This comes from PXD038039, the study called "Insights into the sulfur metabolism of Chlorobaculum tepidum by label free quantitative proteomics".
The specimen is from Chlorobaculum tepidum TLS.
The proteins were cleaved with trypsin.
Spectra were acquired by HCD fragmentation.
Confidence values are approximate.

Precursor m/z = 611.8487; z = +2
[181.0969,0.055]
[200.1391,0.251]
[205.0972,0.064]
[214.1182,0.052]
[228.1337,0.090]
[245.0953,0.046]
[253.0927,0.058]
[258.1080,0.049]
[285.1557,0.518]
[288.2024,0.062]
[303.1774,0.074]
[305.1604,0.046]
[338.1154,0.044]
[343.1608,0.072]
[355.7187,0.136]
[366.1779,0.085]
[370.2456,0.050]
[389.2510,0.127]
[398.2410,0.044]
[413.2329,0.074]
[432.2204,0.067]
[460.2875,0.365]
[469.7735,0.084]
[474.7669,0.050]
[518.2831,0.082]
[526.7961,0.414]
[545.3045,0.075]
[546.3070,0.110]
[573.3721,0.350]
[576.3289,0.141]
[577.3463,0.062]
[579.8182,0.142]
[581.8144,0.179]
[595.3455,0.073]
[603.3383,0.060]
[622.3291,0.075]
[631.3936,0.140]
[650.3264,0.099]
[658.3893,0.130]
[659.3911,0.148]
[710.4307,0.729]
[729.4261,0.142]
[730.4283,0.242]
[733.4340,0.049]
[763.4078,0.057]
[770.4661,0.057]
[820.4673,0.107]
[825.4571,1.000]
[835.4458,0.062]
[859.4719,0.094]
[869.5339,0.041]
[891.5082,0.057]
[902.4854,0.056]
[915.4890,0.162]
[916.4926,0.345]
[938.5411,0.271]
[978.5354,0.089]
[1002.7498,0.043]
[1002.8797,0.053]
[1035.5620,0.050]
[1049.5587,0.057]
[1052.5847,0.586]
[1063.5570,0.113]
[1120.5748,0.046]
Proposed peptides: {"AVNIDHIATLR": "very high, 99%"}
Mods: none
Elemental formula: C53H91N17O16
Precursor error: -0.1 ppm
Backbone bonds with an ion: 9 of 10
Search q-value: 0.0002
Taxon: Chlorobaculum tepidum
Cleavage: one end was not made by the enzyme
Annotated peaks: 825.4571: y7+, 710.4307: y6+, 1052.5847: y9+, 285.1557: b3+, 526.7961: y9++, 460.2875: y4+, 573.3721: y5+, 938.5411: y8+, 200.1391: int. NI-CO, 576.3289: y10++, 355.7187: y6++, 389.2510: y3+, 650.3264: b6+, 228.1337: int. NI, 366.1779: int. IDH, 469.7735: y8++, 518.2831: y9-NH3++, 622.3291: a6+, 413.2329: y7++, 343.1608: int. NID, 288.2024: y2+, 603.3383: prec-NH3++, 253.0927: int. DH, 763.4078: b7+, 214.1182: int. VN, 370.2456: a4+, 1035.5620: y9-NH3+, 398.2410: b4+